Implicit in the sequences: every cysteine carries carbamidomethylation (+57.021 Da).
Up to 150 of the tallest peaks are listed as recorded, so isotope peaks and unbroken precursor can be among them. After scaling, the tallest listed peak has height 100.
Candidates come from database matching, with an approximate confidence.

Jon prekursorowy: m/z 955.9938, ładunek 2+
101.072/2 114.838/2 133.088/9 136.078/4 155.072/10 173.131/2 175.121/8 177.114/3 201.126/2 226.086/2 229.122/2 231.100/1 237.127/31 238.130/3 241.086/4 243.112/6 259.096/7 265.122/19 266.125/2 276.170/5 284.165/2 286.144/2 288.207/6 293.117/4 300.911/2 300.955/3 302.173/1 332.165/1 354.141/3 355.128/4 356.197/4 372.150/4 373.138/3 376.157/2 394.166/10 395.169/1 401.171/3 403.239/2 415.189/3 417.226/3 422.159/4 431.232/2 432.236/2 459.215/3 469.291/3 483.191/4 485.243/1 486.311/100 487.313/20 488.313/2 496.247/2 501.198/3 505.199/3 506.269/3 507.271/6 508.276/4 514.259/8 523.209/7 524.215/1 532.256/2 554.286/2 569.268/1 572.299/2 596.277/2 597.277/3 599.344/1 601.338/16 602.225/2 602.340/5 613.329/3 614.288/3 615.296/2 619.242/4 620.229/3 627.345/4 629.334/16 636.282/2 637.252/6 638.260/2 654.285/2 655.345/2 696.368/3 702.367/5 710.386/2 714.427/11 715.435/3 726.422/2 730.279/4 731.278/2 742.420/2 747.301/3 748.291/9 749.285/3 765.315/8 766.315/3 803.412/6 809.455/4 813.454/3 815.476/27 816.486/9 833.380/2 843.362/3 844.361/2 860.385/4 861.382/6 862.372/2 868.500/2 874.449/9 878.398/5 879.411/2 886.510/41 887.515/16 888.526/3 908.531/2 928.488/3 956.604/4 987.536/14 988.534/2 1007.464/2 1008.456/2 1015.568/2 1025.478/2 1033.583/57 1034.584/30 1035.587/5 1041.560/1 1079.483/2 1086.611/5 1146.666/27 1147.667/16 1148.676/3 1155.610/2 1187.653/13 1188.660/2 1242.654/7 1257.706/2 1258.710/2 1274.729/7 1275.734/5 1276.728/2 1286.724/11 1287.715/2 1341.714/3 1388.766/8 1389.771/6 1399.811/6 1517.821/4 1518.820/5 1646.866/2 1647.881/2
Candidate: TYEENQLFATLDPLTR (prob. 0.99)
Modified residues: none
Elemental formula: C85H131N21O29
Calculated monoisotopic mass: 1909.9422 Da
Precursor error: +16.2 ppm
Intensity explained: 69%
Cleavages seen: 13 of 15
Peak labels: Imm-Q at 101.072 | Imm-Y at 136.078 | y1 at 175.121 | LD-CO internal at 201.126 | LD internal at 229.122 | EE-CO internal at 231.100 | a2 at 237.127 | a2 13C at 238.130 | EE-H2O internal at 241.086 | NQ internal at 243.112 | EE internal at 259.096 | b2 at 265.122 | b2 13C at 266.125 | y2 at 276.170 | YE internal at 293.117 | EEN-H2O internal at 355.128 | NQL internal at 356.197 | EEN internal at 373.138 | b3-H2O at 376.157 | b3 at 394.166 | b3 13C at 395.169 | YEE internal at 422.159 | ENQL internal at 485.243 | y4 at 486.311 | y4 13C at 487.313 | y4 13C2 at 488.313 | EENQ internal at 501.198 | b4-H2O at 505.199 | b4 at 523.209 | b4 13C at 524.215 | y5 at 601.338 | y5 13C at 602.340 | b5-H2O at 619.242 | b5-NH3 at 620.229 | b5 at 637.252 | b5 13C at 638.260 | y6 at 714.427 | y6 13C at 715.435 | b6-H2O at 747.301 | b6-NH3 at 748.291 | b6 at 765.315 | b6 13C at 766.315 | y7 at 815.476 | y7 13C at 816.486 | b7-H2O at 860.385 | b7-NH3 at 861.382 | y8-H2O at 868.500 | b7 at 878.398 | y8 at 886.510 | y8 13C at 887.515 | y8 13C2 at 888.526 | b8-H2O at 1007.464 | y9-H2O at 1015.568 | b8 at 1025.478 | y9 at 1033.583 | y9 13C at 1034.584 | y9 13C2 at 1035.587 | b9-NH3 at 1079.483 | y10 at 1146.666 | y10 13C at 1147.667 | y10 13C2 at 1148.676 | y11-NH3 at 1257.706 | y11-NH3 13C at 1258.710 | y11 at 1274.729 | y11 13C at 1275.734 | y11 13C2 at 1276.728 | y12 at 1388.766 | y12 13C at 1389.771 | y13 at 1517.821 | y13 13C at 1518.820 | y14 at 1646.866 | y14 13C at 1647.881

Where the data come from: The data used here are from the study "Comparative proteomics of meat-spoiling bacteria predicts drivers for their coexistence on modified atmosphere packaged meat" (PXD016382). Recorded for this sample: material: bacterial cells; medium: meat simulation medium; time: exponential growth phase. Enzymatic digestion was performed using trypsin. Which instrument and fragmentation? Q Exactive HF-X and HCD.